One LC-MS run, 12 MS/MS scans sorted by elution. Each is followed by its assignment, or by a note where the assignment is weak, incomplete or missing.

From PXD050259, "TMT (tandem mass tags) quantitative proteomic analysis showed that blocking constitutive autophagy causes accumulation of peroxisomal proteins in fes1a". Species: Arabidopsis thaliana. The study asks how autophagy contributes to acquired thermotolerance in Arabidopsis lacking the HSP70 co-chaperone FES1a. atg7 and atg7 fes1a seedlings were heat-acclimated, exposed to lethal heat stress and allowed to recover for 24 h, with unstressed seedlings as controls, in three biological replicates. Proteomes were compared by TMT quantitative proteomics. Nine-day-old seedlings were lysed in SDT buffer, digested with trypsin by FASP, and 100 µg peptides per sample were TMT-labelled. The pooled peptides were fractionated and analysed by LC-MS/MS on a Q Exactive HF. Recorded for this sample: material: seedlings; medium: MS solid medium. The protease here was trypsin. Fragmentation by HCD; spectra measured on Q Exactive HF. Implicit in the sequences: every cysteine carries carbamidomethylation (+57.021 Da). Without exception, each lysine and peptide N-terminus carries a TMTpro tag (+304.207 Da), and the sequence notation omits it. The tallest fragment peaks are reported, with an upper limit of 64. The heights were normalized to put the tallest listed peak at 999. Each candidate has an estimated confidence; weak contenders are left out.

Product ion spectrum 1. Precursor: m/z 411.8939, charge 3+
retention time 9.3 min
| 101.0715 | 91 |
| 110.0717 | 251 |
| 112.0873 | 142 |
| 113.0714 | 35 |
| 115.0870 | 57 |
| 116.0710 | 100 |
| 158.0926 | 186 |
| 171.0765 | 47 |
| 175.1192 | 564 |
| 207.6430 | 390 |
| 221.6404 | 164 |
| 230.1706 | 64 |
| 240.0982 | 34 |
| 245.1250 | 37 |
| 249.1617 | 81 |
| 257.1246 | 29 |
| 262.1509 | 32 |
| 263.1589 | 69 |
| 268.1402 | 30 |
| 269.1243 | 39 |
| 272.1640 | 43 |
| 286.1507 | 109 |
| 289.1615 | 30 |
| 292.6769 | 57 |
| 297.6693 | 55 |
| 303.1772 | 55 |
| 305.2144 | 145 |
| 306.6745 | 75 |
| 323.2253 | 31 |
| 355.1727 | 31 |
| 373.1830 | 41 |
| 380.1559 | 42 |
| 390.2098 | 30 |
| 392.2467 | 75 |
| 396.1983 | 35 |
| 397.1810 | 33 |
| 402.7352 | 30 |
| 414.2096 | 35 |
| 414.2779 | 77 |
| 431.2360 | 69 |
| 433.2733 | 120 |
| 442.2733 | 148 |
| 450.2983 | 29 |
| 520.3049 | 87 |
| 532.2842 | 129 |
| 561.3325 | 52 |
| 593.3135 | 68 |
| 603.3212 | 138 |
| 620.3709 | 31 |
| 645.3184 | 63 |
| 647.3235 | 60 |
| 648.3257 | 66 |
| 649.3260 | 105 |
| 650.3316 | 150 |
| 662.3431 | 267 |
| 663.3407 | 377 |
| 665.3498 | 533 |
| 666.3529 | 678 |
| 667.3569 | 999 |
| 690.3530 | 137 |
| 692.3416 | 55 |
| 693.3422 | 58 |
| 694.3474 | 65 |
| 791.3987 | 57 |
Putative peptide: HTSATQQR at M+1
Confidence in the match: 99%
Competing matches: n/a
Theoretical neutral mass: 1231.6594 Da
Bonds covered: 7 of 7
Peak assignments: y1+ = 175.12, y2+ = 303.18, y3+ = 431.24, y4+ = 532.28, y5+ = 603.32, y6+ = 690.35, y7+ = 791.40, b1+ = 442.27, b1++ = 221.64, b2++ = 272.16, y1-NH3+ = 158.09, y2-NH3+ = 286.15, y3-NH3+ = 414.21, b2-H2O++ = 263.16, b3-H2O++ = 306.67, a1+ = 414.28, imm(Q) = 101.07, imm(H) = 110.07, imm(R-NH3) = 112.09, whole tag = 305.21

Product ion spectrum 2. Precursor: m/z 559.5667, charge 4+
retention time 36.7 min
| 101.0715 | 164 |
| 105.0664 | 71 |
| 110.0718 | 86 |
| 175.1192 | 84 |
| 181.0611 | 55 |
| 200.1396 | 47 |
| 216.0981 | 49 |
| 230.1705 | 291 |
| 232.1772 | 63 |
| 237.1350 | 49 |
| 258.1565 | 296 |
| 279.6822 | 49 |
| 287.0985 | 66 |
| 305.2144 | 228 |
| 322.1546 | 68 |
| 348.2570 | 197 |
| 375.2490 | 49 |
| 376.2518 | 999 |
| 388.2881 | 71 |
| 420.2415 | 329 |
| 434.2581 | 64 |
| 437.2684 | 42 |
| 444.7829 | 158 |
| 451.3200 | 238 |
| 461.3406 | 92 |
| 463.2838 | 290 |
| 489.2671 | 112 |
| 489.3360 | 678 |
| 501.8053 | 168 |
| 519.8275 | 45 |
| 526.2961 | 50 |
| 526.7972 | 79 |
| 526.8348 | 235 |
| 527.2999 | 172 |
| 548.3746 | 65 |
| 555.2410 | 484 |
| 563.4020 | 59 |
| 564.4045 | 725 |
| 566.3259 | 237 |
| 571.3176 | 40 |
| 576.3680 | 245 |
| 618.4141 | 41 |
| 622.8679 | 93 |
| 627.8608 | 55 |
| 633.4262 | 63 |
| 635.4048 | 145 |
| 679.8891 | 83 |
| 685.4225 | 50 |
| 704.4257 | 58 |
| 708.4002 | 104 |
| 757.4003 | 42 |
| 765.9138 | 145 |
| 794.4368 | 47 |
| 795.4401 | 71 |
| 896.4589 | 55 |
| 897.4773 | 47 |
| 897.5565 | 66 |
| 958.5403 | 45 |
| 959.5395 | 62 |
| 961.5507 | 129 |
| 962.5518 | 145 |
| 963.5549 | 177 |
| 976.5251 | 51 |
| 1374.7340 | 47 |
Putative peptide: ALSQN[+0.9840]GNIENPRPSK at M+1
Confidence in the match: 90%
Competing matches: n/a
Theoretical neutral mass: 2233.2312 Da
Bonds covered: 12 of 14
Protein match: Allene oxide cyclase 2, chloroplastic (AOC2, Q9LS02)
Location: 66-80
Peak assignments: y1+ = 451.32, y3+ = 635.40, y5++ = 444.78, y6++ = 501.81, y7++ = 566.33, y8++ = 622.87, y9++ = 679.89, y10++ = 708.40, y11++ = 765.91, b1+ = 376.25, b2+ = 489.34, b3+ = 576.37, b4+ = 704.43, y11-NH3++ = 757.40, a1+ = 348.26, a2+ = 461.34, a3+ = 548.37, internal-N[+0.9840]GN = 287.10, imm(Q) = 101.07, whole tag = 305.21

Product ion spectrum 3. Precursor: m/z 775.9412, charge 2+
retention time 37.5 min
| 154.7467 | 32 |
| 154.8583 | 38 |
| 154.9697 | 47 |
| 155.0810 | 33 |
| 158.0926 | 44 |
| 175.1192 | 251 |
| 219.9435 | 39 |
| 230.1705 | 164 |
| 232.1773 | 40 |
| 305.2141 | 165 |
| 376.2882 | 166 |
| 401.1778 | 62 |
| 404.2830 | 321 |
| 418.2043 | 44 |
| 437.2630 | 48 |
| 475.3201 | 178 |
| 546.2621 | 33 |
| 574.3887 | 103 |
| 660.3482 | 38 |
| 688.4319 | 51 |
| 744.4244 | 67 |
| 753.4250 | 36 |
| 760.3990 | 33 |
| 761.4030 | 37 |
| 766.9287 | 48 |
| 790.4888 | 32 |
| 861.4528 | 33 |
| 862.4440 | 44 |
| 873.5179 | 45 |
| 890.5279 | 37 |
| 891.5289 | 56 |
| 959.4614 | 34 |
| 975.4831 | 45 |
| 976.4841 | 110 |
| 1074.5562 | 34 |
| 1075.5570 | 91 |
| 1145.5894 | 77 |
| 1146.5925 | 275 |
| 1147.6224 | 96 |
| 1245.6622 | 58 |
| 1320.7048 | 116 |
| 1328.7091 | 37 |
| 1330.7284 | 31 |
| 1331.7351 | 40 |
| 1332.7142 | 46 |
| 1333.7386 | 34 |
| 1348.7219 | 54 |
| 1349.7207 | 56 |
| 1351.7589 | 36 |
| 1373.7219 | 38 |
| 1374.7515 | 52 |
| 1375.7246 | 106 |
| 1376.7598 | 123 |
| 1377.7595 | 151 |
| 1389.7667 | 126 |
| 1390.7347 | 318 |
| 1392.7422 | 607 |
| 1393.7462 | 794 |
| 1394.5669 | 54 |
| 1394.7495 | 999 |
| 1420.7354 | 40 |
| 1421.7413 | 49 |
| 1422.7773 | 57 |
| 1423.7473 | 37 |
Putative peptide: VAVNTTIQNER at M+2
Confidence in the match: 99%
Competing matches: n/a
Theoretical neutral mass: 1547.8592 Da
Bonds covered: 9 of 10
Peak assignments: y1+ = 175.12, y3+ = 418.20, y4+ = 546.26, y6+ = 760.40, y8+ = 975.48, y9+ = 1074.56, y10+ = 1145.59, b1+ = 404.28, b2+ = 475.32, b3+ = 574.39, b4+ = 688.43, b6+ = 890.53, b10+ = 1374.75, y1-NH3+ = 158.09, y3-NH3+ = 401.18, a1+ = 376.29, whole tag = 305.21, y6+ M+1 = 761.40, b6+ M+1 = 891.53, y8+ M+1 = 976.48, y9+ M+1 = 1075.56, y10+ M+1 = 1146.59

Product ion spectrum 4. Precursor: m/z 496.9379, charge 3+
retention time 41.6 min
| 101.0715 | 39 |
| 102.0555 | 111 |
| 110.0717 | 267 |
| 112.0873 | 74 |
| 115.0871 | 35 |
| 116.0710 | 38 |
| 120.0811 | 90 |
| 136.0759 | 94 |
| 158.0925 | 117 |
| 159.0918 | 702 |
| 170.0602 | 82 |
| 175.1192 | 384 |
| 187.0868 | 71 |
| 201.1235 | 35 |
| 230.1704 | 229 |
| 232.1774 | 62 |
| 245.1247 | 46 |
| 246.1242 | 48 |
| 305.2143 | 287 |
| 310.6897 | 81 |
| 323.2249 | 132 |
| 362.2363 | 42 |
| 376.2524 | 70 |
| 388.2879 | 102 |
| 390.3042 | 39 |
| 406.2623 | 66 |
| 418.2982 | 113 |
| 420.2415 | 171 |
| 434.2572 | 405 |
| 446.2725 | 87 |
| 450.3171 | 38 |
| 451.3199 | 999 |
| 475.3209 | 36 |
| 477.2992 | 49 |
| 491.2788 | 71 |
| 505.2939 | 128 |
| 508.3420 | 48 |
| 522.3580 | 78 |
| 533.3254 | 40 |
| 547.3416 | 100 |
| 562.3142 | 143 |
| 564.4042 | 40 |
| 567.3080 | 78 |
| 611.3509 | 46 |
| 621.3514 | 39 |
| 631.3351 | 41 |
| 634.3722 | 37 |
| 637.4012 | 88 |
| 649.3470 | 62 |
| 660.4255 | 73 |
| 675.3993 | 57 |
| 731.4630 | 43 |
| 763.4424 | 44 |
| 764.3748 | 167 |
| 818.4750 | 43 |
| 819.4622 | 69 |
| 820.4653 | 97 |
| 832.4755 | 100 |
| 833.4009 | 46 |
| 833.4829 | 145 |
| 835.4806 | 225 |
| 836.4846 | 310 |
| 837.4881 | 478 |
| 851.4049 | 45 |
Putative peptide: EAGSDSWK at M+1
Confidence in the match: 99%
Competing matches: n/a
Theoretical neutral mass: 1486.7913 Da
Bonds covered: 7 of 7
Protein match: Aldehyde dehydrogenase family 7 member B4 (ALDH7B4, Q9SYG7)
Location: 476-483
Peak assignments: y1+ = 451.32, y2+ = 637.40, b1+ = 434.26, b2+ = 505.29, b3+ = 562.31, b4+ = 649.35, b5+ = 764.37, b6+ = 851.40, y2-NH3++ = 310.69, b4-H2O+ = 631.34, b6-H2O+ = 833.40, a1+ = 406.26, a2+ = 477.30, a4+ = 621.35, imm(E) = 102.06, imm(W) = 159.09, whole tag = 305.21

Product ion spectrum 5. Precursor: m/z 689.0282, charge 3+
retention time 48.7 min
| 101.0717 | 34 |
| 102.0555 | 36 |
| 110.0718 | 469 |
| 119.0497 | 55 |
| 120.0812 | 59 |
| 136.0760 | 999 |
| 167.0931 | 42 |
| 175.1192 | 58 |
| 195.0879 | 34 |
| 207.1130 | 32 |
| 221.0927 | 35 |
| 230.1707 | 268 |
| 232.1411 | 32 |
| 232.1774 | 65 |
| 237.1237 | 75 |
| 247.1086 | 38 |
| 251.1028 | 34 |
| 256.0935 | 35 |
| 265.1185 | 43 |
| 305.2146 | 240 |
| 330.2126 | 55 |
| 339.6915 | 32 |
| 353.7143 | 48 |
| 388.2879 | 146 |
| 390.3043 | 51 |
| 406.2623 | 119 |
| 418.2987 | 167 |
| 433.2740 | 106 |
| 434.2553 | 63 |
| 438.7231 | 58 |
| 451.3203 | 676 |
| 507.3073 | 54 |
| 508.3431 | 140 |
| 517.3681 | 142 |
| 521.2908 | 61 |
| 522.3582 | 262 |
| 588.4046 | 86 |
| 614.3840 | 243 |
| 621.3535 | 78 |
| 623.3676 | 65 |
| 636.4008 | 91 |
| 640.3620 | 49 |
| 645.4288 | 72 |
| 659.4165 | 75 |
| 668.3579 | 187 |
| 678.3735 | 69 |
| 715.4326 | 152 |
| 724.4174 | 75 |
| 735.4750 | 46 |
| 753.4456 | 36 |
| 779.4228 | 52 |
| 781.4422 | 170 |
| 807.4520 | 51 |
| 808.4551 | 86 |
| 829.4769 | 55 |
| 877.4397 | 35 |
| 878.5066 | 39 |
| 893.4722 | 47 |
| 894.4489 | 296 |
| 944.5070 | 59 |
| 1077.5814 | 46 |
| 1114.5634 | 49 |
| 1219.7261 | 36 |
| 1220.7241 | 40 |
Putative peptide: ESFIYCNADHAK at M+2
Confidence in the match: 98%
Competing matches: n/a
Theoretical neutral mass: 2062.0439 Da
Bonds covered: 8 of 11
Peak assignments: y1+ = 451.32, y2+ = 522.36, y3+ = 659.42, y3++ = 330.21, b1+ = 434.26, b2+ = 521.29, b3+ = 668.36, b4+ = 781.44, b5+ = 944.51, a1+ = 406.26, a3+ = 640.36, a4+ = 753.45, imm(E) = 102.06, imm(H) = 110.07, imm(F) = 120.08, imm(Y) = 136.08, whole tag = 305.21

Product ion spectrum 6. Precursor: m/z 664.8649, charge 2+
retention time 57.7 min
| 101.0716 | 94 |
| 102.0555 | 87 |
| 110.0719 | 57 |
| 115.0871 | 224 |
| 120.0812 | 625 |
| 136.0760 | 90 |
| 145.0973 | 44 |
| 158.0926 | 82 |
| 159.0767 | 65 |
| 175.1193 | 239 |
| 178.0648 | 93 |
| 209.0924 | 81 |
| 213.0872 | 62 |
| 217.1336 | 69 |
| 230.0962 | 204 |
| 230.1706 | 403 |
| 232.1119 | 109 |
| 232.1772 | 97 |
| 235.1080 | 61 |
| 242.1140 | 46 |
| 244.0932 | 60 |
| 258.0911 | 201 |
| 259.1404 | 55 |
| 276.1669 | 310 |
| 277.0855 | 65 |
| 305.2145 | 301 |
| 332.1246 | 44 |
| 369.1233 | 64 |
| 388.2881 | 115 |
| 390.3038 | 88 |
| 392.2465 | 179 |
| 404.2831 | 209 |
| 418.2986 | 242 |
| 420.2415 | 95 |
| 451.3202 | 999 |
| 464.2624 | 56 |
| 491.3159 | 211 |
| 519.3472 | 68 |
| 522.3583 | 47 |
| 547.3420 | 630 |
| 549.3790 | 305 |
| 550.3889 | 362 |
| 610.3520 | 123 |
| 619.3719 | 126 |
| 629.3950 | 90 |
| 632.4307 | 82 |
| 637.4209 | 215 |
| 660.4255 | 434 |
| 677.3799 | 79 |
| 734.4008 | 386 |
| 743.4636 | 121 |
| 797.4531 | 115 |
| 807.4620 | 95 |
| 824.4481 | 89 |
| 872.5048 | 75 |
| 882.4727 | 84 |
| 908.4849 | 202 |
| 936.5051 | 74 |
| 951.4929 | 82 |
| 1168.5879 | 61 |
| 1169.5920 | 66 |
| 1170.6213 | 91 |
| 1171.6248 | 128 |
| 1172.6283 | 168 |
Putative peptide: DLSGFVETR at M+1
Confidence in the match: 75%
Competing matches: n/a
Peak assignments: y1+ = 175.12, y2+ = 276.17, y8+ = 908.48, b1+ = 420.24, b4+ = 677.38, b5+ = 824.45, y1-NH3+ = 158.09, y2-NH3+ = 259.14, a1+ = 392.25, imm(E) = 102.06, imm(F) = 120.08, whole tag = 305.21

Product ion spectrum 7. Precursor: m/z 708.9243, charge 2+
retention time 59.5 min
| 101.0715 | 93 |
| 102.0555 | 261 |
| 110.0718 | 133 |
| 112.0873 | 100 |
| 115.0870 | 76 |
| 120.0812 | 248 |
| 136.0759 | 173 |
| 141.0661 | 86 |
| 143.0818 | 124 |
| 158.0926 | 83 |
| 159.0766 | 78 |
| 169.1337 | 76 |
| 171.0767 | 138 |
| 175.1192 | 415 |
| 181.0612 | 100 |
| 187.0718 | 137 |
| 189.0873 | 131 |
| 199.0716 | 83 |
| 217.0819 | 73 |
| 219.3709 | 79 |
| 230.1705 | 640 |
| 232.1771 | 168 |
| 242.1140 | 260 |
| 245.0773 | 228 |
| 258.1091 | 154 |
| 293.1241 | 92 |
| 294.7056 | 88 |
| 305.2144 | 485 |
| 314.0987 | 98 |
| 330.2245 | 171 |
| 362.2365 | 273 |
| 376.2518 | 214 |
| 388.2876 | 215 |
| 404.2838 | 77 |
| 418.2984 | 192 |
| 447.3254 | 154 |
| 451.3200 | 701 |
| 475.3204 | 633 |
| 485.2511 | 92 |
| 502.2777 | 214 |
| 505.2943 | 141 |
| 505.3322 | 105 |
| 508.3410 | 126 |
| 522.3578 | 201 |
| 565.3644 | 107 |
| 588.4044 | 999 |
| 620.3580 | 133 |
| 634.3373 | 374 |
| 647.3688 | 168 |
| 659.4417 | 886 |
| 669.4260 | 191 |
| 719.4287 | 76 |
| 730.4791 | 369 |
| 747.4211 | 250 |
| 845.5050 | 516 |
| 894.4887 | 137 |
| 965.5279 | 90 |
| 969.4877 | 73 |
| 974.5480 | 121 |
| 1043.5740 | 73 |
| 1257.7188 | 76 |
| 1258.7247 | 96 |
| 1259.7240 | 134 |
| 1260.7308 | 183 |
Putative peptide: AEEIFAK at M+1
Confidence in the match: 99%
Competing matches: n/a
Theoretical neutral mass: 1414.8317 Da
Bonds covered: 6 of 6
Protein match: Adenosylhomocysteinase 2 (SAHH2, Q9LK36)
Location: 153-159
Peak assignments: y1+ = 451.32, y2+ = 522.36, y3+ = 669.43, b1+ = 376.25, b2+ = 505.29, b3+ = 634.34, b4+ = 747.42, b5+ = 894.49, b6+ = 965.53, y2-NH3+ = 505.33, a4+ = 719.43, imm(E) = 102.06, imm(F) = 120.08, whole tag = 305.21

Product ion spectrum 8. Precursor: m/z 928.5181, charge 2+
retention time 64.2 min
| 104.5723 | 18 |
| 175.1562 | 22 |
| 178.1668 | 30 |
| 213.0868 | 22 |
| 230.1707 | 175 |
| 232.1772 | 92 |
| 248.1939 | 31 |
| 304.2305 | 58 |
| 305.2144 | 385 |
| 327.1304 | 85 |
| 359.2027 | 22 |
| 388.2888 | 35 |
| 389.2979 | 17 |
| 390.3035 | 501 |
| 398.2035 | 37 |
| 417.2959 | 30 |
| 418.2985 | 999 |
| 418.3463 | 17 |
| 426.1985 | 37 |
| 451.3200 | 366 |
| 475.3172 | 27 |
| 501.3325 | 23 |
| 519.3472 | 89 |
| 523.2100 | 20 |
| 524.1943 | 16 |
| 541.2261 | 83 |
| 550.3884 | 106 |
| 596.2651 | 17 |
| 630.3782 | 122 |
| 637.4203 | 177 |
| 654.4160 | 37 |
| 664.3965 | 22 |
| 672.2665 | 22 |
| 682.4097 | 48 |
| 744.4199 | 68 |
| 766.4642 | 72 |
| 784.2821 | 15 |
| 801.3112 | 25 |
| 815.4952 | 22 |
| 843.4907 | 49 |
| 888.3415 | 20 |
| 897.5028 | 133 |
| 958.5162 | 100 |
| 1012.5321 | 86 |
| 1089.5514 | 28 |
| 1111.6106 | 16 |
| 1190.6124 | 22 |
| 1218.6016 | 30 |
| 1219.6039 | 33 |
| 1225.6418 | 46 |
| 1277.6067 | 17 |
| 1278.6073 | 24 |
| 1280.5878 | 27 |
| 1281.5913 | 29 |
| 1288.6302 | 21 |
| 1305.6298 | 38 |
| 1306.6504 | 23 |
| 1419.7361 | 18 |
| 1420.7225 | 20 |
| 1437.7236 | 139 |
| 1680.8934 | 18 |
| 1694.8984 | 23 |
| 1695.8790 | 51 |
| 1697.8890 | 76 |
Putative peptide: LPDNVDMESVK at M+1
Confidence in the match: 99%
Competing matches: n/a
Theoretical neutral mass: 1854.0054 Da
Bonds covered: 9 of 10
Peak assignments: y1+ = 451.32, y2+ = 550.39, y3+ = 637.42, y4+ = 766.46, y5+ = 897.50, y6+ = 1012.53, y8+ = 1225.64, y10+ = 1437.72, b1+ = 418.30, b3+ = 630.38, b4+ = 744.42, b5+ = 843.49, b6+ = 958.52, b7+ = 1089.55, b8+ = 1218.60, b9+ = 1305.63, a1+ = 390.30, a5+ = 815.50, a8+ = 1190.61, internal-PD = 213.09, internal-PDN = 327.13, internal-PDNV = 426.20, internal-PDNVD = 541.23, internal-PDNVDM = 672.27, whole tag = 305.21, b8+ M+1 = 1219.60

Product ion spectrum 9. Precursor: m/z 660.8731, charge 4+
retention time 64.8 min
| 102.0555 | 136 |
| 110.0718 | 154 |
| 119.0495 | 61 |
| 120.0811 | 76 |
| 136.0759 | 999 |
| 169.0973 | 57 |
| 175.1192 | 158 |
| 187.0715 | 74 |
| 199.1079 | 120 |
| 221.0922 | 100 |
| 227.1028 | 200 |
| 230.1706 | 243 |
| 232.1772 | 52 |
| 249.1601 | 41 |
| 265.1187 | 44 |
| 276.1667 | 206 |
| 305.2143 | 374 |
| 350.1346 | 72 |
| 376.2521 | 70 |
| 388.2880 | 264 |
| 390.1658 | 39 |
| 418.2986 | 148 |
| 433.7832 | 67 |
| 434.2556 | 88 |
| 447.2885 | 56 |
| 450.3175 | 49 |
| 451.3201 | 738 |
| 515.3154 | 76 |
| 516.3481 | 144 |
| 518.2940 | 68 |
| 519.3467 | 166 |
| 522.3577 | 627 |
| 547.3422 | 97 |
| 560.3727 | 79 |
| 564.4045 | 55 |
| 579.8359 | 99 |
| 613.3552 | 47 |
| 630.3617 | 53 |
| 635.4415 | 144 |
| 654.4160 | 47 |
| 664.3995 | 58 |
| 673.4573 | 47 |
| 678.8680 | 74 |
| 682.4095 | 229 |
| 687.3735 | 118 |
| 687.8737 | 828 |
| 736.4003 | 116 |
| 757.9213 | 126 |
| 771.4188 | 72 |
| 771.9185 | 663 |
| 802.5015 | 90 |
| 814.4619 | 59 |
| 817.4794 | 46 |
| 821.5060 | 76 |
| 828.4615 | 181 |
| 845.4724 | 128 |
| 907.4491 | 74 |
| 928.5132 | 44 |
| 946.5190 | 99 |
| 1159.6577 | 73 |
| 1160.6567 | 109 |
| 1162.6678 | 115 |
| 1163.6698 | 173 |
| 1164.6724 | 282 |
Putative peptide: EKYETN[+0.9840]PALYGELAK at M+1
Confidence in the match: 90%
Competing matches: n/a
Theoretical neutral mass: 2638.4676 Da
Bonds covered: 13 of 14
Peak assignments: y1+ = 451.32, y2+ = 522.36, y3+ = 635.44, y5+ = 821.51, b1+ = 434.26, b2++ = 433.78, b3++ = 515.32, b4++ = 579.84, b5++ = 630.36, b6++ = 687.87, b7++ = 736.40, b8++ = 771.92, b9++ = 828.46, b6-H2O++ = 678.87, internal-PA = 169.10, internal-GE = 187.07, internal-YG = 221.09, internal-YGE = 350.13, imm(E) = 102.06, imm(Y) = 136.08, whole tag = 305.21

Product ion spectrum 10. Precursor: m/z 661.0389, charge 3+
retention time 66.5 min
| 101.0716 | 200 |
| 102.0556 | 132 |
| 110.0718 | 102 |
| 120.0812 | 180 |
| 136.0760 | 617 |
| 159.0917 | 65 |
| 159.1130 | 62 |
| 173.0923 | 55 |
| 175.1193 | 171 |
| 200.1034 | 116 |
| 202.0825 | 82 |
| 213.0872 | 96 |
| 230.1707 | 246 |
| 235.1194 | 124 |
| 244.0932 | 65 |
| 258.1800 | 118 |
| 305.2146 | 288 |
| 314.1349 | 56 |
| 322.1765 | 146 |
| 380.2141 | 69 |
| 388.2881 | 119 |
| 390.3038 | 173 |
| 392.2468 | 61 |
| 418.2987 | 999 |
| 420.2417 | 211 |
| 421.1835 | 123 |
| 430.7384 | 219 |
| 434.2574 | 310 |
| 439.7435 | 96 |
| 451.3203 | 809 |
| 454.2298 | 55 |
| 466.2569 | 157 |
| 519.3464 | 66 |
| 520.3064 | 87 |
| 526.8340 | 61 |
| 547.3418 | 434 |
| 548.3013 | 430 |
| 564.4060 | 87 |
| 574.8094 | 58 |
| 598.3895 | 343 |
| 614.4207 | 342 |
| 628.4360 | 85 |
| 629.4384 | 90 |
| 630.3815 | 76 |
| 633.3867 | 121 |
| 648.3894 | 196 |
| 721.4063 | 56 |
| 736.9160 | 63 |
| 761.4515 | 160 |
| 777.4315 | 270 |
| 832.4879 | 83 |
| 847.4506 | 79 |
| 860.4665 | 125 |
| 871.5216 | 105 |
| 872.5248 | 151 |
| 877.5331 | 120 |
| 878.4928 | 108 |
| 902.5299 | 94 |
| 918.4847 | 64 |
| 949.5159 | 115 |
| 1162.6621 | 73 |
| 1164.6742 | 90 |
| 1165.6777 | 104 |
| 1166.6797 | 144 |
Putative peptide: ELTETAQAAYFK at M+1
Confidence in the match: 99%
Competing matches: n/a
Theoretical neutral mass: 1979.0861 Da
Bonds covered: 9 of 11
Peak assignments: y1+ = 451.32, y2+ = 598.39, y3+ = 761.45, y4+ = 832.49, b1+ = 434.26, b2+ = 547.34, b3+ = 648.39, b4+ = 777.43, b6+ = 949.52, b3-H2O+ = 630.38, b5-H2O+ = 860.47, a2+ = 519.35, imm(Q) = 101.07, imm(E) = 102.06, imm(F) = 120.08, imm(Y) = 136.08, whole tag = 305.21

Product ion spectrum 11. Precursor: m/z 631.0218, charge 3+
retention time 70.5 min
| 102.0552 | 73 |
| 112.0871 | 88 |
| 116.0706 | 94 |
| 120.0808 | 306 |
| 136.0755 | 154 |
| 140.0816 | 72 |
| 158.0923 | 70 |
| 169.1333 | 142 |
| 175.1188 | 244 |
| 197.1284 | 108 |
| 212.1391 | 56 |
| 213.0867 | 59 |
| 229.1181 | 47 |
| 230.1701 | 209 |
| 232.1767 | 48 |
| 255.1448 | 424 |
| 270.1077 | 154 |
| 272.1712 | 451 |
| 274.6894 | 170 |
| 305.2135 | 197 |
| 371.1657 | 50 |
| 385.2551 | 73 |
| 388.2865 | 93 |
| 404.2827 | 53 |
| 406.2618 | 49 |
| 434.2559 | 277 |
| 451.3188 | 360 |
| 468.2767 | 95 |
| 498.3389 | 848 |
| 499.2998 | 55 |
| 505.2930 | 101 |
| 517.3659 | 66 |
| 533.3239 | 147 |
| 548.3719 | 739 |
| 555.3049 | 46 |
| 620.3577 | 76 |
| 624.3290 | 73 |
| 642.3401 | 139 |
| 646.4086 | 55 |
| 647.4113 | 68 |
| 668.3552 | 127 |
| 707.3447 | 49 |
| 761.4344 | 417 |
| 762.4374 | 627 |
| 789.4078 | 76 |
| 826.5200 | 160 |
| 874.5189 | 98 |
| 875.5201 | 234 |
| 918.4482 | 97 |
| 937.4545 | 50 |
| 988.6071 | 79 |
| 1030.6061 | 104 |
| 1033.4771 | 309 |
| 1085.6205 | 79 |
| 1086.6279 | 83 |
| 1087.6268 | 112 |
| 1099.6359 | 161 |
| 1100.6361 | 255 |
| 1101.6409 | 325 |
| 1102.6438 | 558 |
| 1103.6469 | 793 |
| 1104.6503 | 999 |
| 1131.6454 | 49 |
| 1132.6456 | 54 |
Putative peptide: YSSFEDPVIPK at M+1
Confidence in the match: 99%
Competing matches: n/a
Theoretical neutral mass: 1889.0432 Da
Bonds covered: 8 of 10
Peak assignments: y1+ = 451.32, y2+ = 548.37, y2++ = 274.69, y7+ = 1101.64, b1+ = 468.28, b2+ = 555.30, b3+ = 642.34, b4+ = 789.41, b5+ = 918.45, b6+ = 1033.48, b3-H2O+ = 624.33, imm(E) = 102.06, imm(F) = 120.08, imm(Y) = 136.08, whole tag = 305.21, y7+ M+1 = 1102.64

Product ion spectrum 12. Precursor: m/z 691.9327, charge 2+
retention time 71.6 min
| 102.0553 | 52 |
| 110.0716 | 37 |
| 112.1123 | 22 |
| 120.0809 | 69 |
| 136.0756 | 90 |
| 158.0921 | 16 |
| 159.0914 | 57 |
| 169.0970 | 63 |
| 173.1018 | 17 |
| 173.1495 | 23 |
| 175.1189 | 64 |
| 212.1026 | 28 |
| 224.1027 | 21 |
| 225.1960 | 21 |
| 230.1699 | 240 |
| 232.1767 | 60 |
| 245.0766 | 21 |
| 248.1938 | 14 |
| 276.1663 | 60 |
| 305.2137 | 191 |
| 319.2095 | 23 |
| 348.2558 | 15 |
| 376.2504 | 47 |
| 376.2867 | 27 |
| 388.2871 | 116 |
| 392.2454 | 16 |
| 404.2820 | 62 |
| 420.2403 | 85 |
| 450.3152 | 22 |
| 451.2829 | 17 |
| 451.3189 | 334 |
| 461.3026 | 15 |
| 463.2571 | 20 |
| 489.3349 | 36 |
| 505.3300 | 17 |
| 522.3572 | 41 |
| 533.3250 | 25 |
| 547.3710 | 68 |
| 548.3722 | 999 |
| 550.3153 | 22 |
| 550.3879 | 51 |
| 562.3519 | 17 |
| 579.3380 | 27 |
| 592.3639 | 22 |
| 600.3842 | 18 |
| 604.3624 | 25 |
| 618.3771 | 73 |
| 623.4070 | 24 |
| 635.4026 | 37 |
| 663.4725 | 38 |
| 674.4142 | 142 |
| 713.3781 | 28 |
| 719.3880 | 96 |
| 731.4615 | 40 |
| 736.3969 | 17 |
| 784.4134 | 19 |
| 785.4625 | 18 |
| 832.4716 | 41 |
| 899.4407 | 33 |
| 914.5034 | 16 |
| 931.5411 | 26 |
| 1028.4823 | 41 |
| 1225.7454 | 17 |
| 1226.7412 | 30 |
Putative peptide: ALDDLVK at M+1
Confidence in the match: 35%
Competing matches: DLADLVK at M+1 (prob. 35%)
Peak assignments for the leading candidate: y1+ = 451.32, y2+ = 550.39, y3+ = 663.47, b1+ = 376.25, b2+ = 489.33, b3+ = 604.36, b4+ = 719.39, b5+ = 832.47, b6+ = 931.54, a1+ = 348.26, whole tag = 305.21